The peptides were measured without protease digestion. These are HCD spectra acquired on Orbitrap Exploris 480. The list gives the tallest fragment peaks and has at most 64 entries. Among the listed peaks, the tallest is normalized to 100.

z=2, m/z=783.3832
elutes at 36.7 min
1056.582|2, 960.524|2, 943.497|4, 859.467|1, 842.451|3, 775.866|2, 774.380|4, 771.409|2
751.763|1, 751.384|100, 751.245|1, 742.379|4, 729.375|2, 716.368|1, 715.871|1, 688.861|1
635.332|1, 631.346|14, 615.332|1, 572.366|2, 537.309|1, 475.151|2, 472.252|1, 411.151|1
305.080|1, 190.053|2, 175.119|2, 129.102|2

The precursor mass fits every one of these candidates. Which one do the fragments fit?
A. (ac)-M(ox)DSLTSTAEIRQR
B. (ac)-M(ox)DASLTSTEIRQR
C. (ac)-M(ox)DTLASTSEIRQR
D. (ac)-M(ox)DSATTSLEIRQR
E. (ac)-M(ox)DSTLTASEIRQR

E
Matched b and y ions by option: 7 for A, 6 for B, 6 for C, 6 for D and 9 for E.

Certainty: 99%
Fragment assignments:
p-CH4SO++ 751.384
y11++ 631.346
y8-NH3 943.497
p-H2O++ 774.380
y7-NH3 842.451
y1 175.119
y6-NH3 771.409
b1 190.053
y8 960.524
b4-H2O 475.151
y4 572.366
y9-NH3 1056.582
y9++ 537.309
b2 305.080
y12++ 688.861
y8-NH3++ 472.252
y7 859.467